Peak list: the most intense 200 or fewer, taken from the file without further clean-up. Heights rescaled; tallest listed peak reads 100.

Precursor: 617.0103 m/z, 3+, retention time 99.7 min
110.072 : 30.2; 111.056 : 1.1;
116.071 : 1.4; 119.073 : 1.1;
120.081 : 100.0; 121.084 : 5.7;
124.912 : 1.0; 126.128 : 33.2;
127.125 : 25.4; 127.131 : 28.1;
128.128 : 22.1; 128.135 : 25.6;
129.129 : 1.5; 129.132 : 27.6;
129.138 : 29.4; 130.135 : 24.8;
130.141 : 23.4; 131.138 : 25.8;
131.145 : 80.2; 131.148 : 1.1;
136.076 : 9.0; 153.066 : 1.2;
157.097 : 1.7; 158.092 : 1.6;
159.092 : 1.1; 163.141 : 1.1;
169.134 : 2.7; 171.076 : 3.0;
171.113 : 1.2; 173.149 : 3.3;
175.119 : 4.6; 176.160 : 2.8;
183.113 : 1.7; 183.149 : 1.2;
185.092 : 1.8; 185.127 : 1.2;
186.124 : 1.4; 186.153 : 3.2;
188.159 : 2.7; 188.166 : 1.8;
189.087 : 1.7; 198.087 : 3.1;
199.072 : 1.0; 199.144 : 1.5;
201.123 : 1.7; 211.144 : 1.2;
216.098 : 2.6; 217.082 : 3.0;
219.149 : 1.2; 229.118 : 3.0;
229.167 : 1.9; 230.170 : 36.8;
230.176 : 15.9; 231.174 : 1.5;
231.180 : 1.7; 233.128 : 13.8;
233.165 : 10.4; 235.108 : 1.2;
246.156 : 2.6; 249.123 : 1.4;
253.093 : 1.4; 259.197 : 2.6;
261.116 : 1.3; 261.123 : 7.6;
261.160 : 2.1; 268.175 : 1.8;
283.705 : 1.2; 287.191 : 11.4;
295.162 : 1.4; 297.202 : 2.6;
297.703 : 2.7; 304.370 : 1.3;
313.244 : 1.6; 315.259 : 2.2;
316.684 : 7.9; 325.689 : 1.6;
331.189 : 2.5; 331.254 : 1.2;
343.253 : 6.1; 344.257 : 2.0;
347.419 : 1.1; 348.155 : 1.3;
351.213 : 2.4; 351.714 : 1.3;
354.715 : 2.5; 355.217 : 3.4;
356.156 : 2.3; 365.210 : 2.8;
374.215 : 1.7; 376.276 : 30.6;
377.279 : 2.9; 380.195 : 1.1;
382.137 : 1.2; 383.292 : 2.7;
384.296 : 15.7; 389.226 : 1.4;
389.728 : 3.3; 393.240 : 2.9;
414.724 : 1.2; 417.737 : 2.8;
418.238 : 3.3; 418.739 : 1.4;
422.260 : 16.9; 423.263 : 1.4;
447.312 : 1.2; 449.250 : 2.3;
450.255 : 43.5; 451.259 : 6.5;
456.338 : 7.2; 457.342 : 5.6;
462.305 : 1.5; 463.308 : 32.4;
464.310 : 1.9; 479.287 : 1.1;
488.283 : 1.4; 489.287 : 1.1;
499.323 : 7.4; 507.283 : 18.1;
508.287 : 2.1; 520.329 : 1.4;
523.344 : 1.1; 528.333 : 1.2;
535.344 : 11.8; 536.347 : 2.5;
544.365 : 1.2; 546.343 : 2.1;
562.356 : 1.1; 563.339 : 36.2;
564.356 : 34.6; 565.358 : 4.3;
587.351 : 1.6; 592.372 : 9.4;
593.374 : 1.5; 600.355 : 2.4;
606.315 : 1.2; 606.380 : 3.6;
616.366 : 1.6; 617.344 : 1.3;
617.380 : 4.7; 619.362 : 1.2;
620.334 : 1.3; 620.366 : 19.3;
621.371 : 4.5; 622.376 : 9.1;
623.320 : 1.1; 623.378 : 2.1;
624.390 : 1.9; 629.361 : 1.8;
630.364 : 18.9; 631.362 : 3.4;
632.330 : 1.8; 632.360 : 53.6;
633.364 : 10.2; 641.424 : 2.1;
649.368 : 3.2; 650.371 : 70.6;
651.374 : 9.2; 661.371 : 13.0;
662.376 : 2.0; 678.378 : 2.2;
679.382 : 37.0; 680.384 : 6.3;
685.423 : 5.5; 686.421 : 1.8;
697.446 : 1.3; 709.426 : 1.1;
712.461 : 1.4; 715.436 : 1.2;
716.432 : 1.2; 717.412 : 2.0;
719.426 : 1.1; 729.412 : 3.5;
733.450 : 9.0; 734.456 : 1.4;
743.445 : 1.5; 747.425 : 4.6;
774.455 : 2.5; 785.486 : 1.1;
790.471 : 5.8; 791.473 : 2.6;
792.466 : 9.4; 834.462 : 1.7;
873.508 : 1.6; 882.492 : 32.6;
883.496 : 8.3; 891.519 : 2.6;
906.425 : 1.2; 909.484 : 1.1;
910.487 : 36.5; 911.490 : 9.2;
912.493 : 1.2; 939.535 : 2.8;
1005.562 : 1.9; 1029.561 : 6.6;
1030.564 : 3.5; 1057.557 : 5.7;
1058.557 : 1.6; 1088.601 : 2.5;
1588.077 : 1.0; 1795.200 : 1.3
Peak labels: 376.276 y1, 463.308 y2, 564.356 y3, 679.382 y4, 792.466 y5, 939.535 y6, 287.191 b1, 450.255 b2, 563.339 b3, 650.371 b4, 747.425 b5, 910.487 b6, 1057.557 b7, 546.343 y3-H2O, 661.371 y4-H2O, 331.189 y4-H2O 2+, 774.455 y5-H2O, 632.360 b4-H2O, 729.412 b5-H2O, 259.197 a1, 422.260 a2, 535.344 a3, 622.376 a4, 719.426 a5, 882.492 a6, 1029.561 a7, 157.097 internal-SP-CO, 171.076 internal-TS-H2O, 183.113 internal-IS-H2O, 185.092 internal-SP, 189.087 internal-TS, 199.072 internal-N(deam)T-H2O, 201.123 internal-IS, 217.082 internal-N(deam)T, 229.118 internal-IN(deam), 233.128 internal-PY-CO, 233.165 internal-FI-CO, 261.123 internal-PY, 261.160 internal-FI, 348.155 internal-SPY, 120.081 immonium F, 136.076 immonium Y, 230.170 cleaved tag, 126.128 tag reporter, 127.125 tag reporter, 127.131 tag reporter, 128.128 tag reporter, 128.135 tag reporter, 129.129 tag reporter, 129.132 tag reporter, 129.138 tag reporter, 130.135 tag reporter, 130.141 tag reporter, 131.138 tag reporter, 131.145 tag reporter, 131.148 tag reporter, 121.084 immonium F M+1, 231.174 cleaved tag M+1, 377.279 y1 M+1, 423.263 a2 M+1, 451.259 b2 M+1, 464.310 y2 M+1, 536.347 a3 M+1, 565.358 y3 M+1, 623.378 a4 M+1, 633.364 b4-H2O M+1, 651.374 b4 M+1, 662.376 y4-H2O M+1, 680.384 y4 M+1, 883.496 a6 M+1, 911.490 b6 M+1, 912.493 b6 M+2, 1030.564 a7 M+1, 1058.557 b7 M+1
Leading candidate: (tmt)-GYISPYFIN(deam)TSK(tmt)
Assignment confidence: 99%
Next best: none found
Share of listed intensity explained: 75%
Backbone bonds with an ion: 11 of 11
Protein: 60 kDa heat shock protein, mitochondrial (HSPD1, P10809)
Protein positions: 222-233
Protein's organism: Homo sapiens
Residues whose order the peaks leave open: none

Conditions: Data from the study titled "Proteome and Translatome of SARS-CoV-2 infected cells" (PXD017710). In terms of species, the sample is from Homo sapiens. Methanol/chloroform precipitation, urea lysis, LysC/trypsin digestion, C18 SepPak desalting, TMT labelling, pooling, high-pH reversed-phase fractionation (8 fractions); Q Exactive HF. Recorded for this sample: run type: fraction series; material: cells; fraction: 7. Proteolytic enzyme: trypsin. Instrument: Q Exactive HF, HCD.